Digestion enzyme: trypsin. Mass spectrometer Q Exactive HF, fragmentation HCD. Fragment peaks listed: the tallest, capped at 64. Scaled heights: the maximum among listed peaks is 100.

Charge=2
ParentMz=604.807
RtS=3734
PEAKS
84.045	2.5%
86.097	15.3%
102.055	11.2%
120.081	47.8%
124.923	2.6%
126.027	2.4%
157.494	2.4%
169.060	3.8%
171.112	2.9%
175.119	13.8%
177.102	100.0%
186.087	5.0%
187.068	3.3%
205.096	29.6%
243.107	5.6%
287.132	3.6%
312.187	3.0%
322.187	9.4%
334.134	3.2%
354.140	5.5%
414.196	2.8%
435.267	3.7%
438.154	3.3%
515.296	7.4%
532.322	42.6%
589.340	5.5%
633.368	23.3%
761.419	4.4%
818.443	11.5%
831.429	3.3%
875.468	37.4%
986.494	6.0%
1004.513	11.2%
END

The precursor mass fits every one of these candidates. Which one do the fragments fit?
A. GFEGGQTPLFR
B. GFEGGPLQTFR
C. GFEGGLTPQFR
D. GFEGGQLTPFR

Option A: GFEGGQTPLFR.

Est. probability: 99%
Marked peaks:
- 175.119: y1
- 322.187: y2
- 435.267: y3
- 532.322: y4
- 633.368: y5
- 761.419: y6
- 818.443: y7
- 875.468: y8
- 1004.513: y9
- 205.096: b2
- 334.134: b3
- 515.296: y4-NH3
- 986.494: y9-H2O
- 177.102: a2
- 186.087: internal GQ
- 243.107: internal GGQ
- 287.132: internal GQT
- 84.045: E-H2O immonium
- 86.097: L/I immonium
- 102.055: E immonium
- 120.081: F immonium